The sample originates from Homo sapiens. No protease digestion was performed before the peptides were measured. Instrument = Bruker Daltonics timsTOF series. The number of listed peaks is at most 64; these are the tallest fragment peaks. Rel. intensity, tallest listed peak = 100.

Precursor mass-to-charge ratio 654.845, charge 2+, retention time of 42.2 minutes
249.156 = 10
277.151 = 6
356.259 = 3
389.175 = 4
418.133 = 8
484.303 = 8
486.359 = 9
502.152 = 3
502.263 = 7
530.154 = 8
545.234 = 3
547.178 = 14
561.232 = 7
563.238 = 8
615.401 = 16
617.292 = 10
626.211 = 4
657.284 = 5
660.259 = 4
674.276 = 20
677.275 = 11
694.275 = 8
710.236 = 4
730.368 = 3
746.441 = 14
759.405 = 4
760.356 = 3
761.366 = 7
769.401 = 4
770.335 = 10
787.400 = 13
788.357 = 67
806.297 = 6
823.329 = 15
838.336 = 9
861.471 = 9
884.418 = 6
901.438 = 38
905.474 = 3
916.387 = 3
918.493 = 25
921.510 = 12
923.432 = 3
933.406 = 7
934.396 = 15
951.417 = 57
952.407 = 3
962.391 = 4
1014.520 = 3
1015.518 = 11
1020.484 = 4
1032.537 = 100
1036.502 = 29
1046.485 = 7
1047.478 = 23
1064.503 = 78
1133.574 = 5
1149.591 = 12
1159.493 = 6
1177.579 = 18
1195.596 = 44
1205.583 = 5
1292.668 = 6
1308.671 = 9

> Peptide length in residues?
Number of residues: 11.

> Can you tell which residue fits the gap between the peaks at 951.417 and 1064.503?
The spacing comes out at 113.086. That corresponds to leucine or isoleucine (L/I), residue mass 113.084.

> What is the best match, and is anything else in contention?
IYNGDMEKILL (99%)

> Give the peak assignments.
y9	1032.537
b9	1064.503
b8	951.417
y10	1195.596
a9	1036.502
y8	918.493
b9-17	1047.478
b10	1177.579
y5	615.401
b8-17	934.396
b7	823.329
y6	746.441
a10	1149.591
y9-17	1015.518
a2	249.156
y4	486.359
parent	1308.671
y7	861.471
b5	563.238
internal EKIL	484.303
b6	694.275
internal NGDM	418.133
b8-18	933.406
internal MEKI	502.263
b9-18	1046.485
b7-17	806.297
b2	277.151
b8 13C	952.407
b5-18	545.234
y9-18	1014.520
a8	923.432